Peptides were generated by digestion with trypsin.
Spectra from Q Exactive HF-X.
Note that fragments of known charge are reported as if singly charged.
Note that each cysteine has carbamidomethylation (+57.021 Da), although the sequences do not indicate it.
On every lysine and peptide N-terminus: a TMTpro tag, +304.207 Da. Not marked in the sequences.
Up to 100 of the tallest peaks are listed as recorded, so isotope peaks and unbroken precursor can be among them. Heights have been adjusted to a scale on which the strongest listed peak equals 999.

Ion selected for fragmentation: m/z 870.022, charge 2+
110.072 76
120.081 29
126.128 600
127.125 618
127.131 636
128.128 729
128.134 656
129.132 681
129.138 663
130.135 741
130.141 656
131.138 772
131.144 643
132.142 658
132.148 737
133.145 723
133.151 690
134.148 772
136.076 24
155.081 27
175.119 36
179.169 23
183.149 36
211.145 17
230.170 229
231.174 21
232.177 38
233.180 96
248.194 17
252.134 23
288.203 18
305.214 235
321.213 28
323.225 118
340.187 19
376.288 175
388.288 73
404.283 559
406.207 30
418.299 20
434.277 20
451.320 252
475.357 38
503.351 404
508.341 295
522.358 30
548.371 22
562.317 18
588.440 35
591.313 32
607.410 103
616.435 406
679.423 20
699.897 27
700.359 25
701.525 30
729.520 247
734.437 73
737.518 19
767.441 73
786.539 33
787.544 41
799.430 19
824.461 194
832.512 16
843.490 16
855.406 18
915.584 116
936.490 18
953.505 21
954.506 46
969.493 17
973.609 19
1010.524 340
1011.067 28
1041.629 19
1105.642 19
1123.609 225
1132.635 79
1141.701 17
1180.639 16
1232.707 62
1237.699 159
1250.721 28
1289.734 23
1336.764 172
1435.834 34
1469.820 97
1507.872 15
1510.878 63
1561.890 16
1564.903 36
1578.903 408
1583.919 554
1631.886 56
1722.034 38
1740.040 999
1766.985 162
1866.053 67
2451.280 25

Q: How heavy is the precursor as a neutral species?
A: 1738.029 Da, from (m/z − 1.00728) × 2.

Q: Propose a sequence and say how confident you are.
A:
1. VVLLGEGCVGK (almost certain)

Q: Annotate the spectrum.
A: 451.320 = y1, 508.341 = y2, 607.410 = y3, 767.441 = y4, 824.461 = y5, 953.505 = y6, 1010.524 = y7, 1123.609 = y8, 404.283 = b1, 503.351 = b2, 616.435 = b3, 729.520 = b4, 786.539 = b5, 915.584 = b6, 1132.635 = b8, 376.288 = a1, 475.357 = a2, 588.440 = a3, 701.525 = a4, 305.214 = whole tag, 126.128 = reporter, 127.125 = reporter, 127.131 = reporter, 128.128 = reporter, 128.134 = reporter, 129.132 = reporter, 129.138 = reporter, 130.135 = reporter, 130.141 = reporter, 131.138 = reporter, 131.144 = reporter, 132.142 = reporter, 132.148 = reporter, 133.145 = reporter, 133.151 = reporter, 134.148 = reporter